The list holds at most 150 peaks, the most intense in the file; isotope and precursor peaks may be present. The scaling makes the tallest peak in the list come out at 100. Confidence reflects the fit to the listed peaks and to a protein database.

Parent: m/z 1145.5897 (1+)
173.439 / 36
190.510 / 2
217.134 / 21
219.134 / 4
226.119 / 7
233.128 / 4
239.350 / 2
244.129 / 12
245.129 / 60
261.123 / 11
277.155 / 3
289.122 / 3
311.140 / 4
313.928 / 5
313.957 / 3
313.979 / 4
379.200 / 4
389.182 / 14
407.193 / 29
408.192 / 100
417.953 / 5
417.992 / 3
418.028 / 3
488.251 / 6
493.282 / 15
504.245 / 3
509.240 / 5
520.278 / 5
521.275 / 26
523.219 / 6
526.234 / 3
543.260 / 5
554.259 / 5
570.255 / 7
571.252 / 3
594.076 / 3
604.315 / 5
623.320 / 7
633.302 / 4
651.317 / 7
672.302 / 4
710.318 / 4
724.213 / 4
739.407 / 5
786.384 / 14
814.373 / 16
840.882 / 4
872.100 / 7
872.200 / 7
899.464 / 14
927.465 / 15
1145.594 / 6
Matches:
1. KDYPFYLTV (prob. 0.99)
Mods: none
Precursor mass error: +1.7 ppm
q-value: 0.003
From protein: Rho guanine nucleotide exchange factor 3 (ARHGEF3, Q9NR81)
Organism: Homo sapiens
Measured neutral mass: 1144.582 Da
Stretches of unproven order: K1-D2, T8-V9
Ions assigned: 407.19 (b3); 814.37 (b6); 927.47 (b7); 899.46 (a7); 786.38 (a6); 244.13 (b2); 651.32 (b5); 623.32 (a5); 1145.59 (precursor); 739.41 (y6); 633.30 (b5-H2O); 219.13 (y2); 379.20 (a3); 504.25 (b4)

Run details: The specimen is from Homo sapiens. The workflow contained no protease digestion step. Mass spectrometer used: Orbitrap Fusion.